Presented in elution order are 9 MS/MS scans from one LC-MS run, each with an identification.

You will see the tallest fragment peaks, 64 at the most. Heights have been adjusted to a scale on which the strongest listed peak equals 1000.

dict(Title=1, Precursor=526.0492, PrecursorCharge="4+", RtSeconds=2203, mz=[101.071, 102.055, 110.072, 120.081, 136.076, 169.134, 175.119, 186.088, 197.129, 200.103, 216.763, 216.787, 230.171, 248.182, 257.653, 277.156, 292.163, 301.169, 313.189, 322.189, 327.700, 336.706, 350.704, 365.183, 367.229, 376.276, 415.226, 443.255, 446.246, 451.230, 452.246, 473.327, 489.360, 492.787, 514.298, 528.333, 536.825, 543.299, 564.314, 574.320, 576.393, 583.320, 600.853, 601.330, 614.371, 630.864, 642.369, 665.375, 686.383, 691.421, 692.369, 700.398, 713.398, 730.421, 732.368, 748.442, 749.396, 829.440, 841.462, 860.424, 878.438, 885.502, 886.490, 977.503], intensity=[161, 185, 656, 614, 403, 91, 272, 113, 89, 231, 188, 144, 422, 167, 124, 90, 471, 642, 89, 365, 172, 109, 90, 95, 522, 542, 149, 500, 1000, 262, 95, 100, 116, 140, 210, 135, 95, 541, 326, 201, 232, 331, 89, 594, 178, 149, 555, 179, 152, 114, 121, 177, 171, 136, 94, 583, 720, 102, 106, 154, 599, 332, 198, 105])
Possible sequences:
  (tmt)-SEPVAQIYVHGDSLK(tmt)	confident, 99%
Peak annotations: 101.071 [imm(Q)], 102.055 [imm(E)], 110.072 [imm(H)], 136.076 [imm(Y)], 230.171 [intact tag], 313.189 [internal AQI], 376.276 [y1], 443.255 [y6²⁺], 446.246 [b2], 489.360 [y2], 492.787 [y7²⁺], 543.299 [b3], 574.320 [y8²⁺], 576.393 [y3], 614.371 [a4], 630.864 [y9²⁺], 642.369 [b4], 686.383 [y10-NH3²⁺], 691.421 [y4], 713.398 [b5], 748.442 [y5], 841.462 [b6], 885.502 [y6]
Another precursor seems to contribute: (tmt)-HFSVEGQLEFR [z=3] - 175.119 [y1], 322.189 [y2], 451.230 [y3], 514.298 [b2], 564.314 [y4], 601.330 [b3], 692.369 [y5], 700.398 [b4], 749.396 [y6], 829.440 [b5], 878.438 [y7], 977.503 [y8]

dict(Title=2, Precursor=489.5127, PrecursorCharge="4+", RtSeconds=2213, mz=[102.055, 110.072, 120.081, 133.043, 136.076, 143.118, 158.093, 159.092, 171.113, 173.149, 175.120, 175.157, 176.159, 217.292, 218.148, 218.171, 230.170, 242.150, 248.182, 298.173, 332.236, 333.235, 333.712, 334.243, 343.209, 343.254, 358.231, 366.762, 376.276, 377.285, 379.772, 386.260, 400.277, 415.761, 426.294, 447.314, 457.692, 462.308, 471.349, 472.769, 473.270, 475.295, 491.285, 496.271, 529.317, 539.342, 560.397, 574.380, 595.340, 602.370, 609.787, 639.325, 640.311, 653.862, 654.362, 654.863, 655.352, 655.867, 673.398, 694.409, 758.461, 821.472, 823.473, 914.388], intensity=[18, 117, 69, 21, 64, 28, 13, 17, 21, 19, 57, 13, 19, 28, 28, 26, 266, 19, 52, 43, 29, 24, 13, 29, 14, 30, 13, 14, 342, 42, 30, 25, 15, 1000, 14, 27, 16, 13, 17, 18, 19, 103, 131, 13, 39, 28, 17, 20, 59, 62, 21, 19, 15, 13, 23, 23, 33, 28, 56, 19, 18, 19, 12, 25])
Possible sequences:
  (tmt)-TTGLVGLAVC(cam)DTPHER	probable, 90%
Peak annotations: 102.055 [imm(E)], 110.072 [imm(H)], 133.043 [imm(C(cam))], 158.093 [y1-NH3], 175.120 [y1], 230.170 [intact tag], 457.692 [y7²⁺], 574.380 [a4], 602.370 [b4], 639.325 [y5], 758.461 [b6], 914.388 [y7]

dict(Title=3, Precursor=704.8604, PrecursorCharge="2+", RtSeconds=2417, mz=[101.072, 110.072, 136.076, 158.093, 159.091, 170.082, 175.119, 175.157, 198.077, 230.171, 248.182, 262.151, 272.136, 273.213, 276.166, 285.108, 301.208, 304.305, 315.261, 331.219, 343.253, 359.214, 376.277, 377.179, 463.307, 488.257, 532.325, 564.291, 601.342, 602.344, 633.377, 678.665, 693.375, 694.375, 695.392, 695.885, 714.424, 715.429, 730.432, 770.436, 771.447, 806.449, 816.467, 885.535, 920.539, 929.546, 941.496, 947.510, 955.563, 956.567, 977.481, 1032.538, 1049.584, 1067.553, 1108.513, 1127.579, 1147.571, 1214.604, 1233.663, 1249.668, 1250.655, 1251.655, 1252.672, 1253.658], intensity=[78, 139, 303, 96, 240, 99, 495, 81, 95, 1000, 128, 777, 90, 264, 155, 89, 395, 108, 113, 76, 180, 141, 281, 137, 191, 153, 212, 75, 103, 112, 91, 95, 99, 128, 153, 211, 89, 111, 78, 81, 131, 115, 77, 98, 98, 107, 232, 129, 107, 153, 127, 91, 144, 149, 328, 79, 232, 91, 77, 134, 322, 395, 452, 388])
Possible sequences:
  (tmt)-APFLQMDDSR	probable, 90%
Peak annotations: 101.072 [imm(Q)], 158.093 [y1-NH3], 175.119 [y1], 230.171 [intact tag], 262.151 [y2], 273.213 [a1], 301.208 [b1], 377.179 [y3], 1032.538 [b7], 1108.513 [y9], 1147.571 [b8]
Another precursor seems to contribute: (tmt)-EELIGIAYNR [z=2] - 488.257 [b2], 601.342 [b3], 693.375 [y6], 714.424 [b4], 771.447 [b5], 806.449 [y7], 955.563 [b7]

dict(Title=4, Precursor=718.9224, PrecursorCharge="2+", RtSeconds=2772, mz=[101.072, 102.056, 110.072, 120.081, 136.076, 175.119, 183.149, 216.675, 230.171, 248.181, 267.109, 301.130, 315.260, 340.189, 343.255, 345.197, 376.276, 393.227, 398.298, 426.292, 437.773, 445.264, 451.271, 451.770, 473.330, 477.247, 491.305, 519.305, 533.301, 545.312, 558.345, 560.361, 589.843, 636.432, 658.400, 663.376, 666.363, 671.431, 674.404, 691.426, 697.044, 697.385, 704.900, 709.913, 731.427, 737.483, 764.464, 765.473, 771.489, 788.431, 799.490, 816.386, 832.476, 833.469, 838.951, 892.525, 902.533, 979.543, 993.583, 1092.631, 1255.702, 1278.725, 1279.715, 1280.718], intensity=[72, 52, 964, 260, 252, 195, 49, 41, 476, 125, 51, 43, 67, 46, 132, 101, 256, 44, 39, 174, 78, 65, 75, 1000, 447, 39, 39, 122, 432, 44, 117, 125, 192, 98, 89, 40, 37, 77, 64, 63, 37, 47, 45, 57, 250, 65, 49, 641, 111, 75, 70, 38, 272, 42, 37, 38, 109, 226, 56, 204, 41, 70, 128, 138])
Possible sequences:
  (tmt)-DVTLLYSQLR	probable, 90%
Peak annotations: 101.072 [imm(Q)], 136.076 [imm(Y)], 175.119 [y1], 230.171 [intact tag], 345.197 [b1], 545.312 [b3], 658.400 [b4], 666.363 [y5], 709.913 [parent-H2O²⁺], 771.489 [b5], 892.525 [y7], 993.583 [y8], 1092.631 [y9]

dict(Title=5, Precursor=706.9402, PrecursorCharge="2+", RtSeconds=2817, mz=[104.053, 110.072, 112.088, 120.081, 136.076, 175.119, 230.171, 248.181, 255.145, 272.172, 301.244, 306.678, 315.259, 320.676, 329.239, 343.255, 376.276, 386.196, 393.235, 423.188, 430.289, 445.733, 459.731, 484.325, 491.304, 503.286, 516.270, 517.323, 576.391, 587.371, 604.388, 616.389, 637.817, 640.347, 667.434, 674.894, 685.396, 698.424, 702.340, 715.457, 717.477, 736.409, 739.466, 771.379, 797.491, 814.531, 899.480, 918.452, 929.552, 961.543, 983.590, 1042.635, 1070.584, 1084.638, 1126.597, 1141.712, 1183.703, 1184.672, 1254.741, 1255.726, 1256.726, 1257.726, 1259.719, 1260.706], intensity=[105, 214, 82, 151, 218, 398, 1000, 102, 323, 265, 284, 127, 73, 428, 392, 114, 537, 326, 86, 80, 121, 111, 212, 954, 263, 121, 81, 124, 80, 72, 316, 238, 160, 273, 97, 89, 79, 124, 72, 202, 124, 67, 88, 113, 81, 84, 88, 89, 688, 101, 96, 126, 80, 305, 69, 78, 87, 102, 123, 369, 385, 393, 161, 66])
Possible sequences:
  (tmt)-VTSVVVDIVPR	confident, 99%
Peak annotations: 112.088 [imm(R-NH3)], 175.119 [y1], 230.171 [intact tag], 255.145 [y2-NH3], 272.172 [y2], 301.244 [a1], 329.239 [b1], 430.289 [b2], 484.325 [y4], 517.323 [b3], 616.389 [b4], 698.424 [y6], 715.457 [b5], 797.491 [y7], 814.531 [b6], 929.552 [b7], 983.590 [y9], 1042.635 [b8], 1084.638 [y10], 1141.712 [b9]

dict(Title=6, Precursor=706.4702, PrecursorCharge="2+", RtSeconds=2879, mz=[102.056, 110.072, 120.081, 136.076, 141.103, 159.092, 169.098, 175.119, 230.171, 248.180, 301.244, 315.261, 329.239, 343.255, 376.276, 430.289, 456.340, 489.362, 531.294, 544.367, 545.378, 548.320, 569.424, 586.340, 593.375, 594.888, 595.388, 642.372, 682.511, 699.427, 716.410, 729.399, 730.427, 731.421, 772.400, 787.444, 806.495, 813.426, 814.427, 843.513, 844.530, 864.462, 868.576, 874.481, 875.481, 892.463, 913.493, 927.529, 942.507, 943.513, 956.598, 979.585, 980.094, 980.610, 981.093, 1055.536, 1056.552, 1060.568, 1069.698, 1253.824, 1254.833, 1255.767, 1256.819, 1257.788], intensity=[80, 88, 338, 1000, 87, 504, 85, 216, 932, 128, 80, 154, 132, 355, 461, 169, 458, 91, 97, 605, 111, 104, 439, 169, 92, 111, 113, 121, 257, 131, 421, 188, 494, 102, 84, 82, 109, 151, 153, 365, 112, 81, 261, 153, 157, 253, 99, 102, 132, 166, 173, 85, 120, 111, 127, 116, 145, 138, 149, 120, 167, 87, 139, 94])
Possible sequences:
  (tmt)-LLILGEPAK(tmt)	confident, 99%
Peak annotations: 102.056 [imm(E)], 230.171 [intact tag], 315.261 [a1], 343.255 [b1], 376.276 [y1], 430.289 [y2-NH3], 456.340 [b2], 544.367 [y3], 569.424 [b3], 682.511 [b4], 730.427 [y5], 843.513 [y6], 868.576 [b6], 956.598 [y7], 1069.698 [y8]
Another precursor seems to contribute: (tmt)-QEVINELFVTEASHLR [z=3] - 175.119 [y1], 586.340 [b3], 699.427 [b4], 813.426 [y7], 942.507 [b6]

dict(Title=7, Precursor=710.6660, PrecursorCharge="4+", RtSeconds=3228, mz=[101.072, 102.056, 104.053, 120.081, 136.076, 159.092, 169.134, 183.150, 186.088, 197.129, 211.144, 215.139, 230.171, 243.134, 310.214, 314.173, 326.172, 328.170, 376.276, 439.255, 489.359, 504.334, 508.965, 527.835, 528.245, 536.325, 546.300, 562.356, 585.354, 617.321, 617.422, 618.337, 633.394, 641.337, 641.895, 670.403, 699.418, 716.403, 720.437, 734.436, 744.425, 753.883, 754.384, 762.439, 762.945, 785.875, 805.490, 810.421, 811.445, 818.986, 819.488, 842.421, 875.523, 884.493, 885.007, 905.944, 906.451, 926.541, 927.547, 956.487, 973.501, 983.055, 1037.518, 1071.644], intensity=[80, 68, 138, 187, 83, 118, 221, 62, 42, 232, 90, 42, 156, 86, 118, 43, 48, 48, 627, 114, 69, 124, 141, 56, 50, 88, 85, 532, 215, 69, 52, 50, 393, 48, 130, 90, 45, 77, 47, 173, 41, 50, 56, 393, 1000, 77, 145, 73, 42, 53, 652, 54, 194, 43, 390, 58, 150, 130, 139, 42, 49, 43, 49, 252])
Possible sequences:
  (tmt)-AK(tmt)PALDDLGQGLMPVLEAWK(tmt)	confident, 99%
Peak annotations: 101.072 [imm(Q)], 102.056 [imm(E)], 104.053 [imm(M)], 159.092 [imm(W)], 169.134 [internal PV-CO], 186.088 [internal GQ], 197.129 [internal PV], 215.139 [internal LE-CO], 230.171 [intact tag], 243.134 [internal LE], 310.214 [internal PVL], 314.173 [internal LEA], 328.170 [internal MPV], 376.276 [y1], 439.255 [internal PVLE], 527.835 [b6²⁺], 536.325 [y7²⁺], 546.300 [y18⁴⁺], 562.356 [y2], 585.354 [b7²⁺], 633.394 [y3], 641.895 [b8²⁺], 670.403 [b9²⁺], 734.436 [b10²⁺], 744.425 [y4-H2O], 762.439 [y4], 762.945 [b11²⁺], 819.488 [b12²⁺], 875.523 [y5], 884.493 [y14-H2O²⁺], 885.007 [b13²⁺], 1071.644 [y7]

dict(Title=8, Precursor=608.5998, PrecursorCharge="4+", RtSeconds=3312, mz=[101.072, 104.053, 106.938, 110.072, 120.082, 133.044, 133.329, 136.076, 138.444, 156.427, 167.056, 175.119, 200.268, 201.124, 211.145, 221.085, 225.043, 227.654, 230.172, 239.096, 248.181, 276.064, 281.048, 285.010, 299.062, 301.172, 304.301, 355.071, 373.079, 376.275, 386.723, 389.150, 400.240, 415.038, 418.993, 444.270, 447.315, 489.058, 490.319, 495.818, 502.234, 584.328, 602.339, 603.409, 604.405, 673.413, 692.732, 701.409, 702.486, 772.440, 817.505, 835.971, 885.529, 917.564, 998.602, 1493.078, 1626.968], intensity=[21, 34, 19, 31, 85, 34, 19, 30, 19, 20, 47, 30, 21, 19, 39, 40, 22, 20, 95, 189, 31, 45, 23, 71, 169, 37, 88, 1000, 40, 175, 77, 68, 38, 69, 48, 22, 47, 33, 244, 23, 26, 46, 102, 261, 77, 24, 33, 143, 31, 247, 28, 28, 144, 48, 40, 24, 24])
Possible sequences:
  (tmt)-VDASVALLC(cam)DIQNTVINK(tmt)	confident, 99%
Peak annotations: 101.072 [imm(Q)], 133.044 [imm(C(cam))], 230.172 [intact tag], 376.275 [y1], 389.150 [internal LC(cam)D], 444.270 [b2], 490.319 [y2], 502.234 [internal LLC(cam)D], 584.328 [b4-H2O], 602.339 [b4], 603.409 [y3], 673.413 [a5], 701.409 [b5], 772.440 [b6], 885.529 [b7], 917.564 [y6], 998.602 [b8]

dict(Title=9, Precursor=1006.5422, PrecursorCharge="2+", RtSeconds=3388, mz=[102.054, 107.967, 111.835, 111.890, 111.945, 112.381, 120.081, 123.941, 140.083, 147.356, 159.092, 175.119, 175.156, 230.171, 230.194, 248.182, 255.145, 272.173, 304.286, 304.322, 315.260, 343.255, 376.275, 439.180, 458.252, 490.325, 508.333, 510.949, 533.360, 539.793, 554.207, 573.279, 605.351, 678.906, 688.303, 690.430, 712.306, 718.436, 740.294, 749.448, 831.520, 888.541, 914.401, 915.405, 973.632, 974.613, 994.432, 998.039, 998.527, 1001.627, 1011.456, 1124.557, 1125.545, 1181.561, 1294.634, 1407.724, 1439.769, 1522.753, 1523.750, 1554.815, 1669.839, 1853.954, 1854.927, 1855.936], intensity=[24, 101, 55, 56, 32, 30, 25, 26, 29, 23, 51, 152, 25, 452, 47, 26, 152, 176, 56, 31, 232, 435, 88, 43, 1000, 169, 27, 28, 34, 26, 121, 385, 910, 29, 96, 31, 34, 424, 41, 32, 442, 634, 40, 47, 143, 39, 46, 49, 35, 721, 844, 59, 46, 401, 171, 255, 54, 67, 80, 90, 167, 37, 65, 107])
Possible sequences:
  (tmt)-IFDLIGLPPEDDWPR	confident, 99%
Peak annotations: 102.054 [imm(E)], 120.081 [imm(F)], 159.092 [imm(W)], 175.119 [y1], 230.171 [intact tag], 255.145 [y2-NH3], 272.173 [y2], 315.260 [a1], 343.255 [b1], 439.180 [internal PPED], 458.252 [y3], 490.325 [b2], 554.207 [internal PPEDD], 573.279 [y4], 605.351 [b3], 688.303 [y5], 718.436 [b4], 740.294 [internal PPEDDW], 831.520 [b5], 888.541 [b6], 914.401 [y7], 973.632 [a7], 994.432 [y8-NH3], 1001.627 [b7], 1011.456 [y8], 1181.561 [y10], 1407.724 [y12], 1522.753 [y13], 1523.750 [y13+i], 1669.839 [y14]

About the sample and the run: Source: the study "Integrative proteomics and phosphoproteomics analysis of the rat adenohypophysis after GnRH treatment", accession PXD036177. Sample source (organism): Rattus norvegicus. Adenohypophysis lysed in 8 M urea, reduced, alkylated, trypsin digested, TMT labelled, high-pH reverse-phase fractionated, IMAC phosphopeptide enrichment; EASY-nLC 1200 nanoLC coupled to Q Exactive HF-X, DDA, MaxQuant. The protease here was trypsin. The experiment used HCD for fragmentation.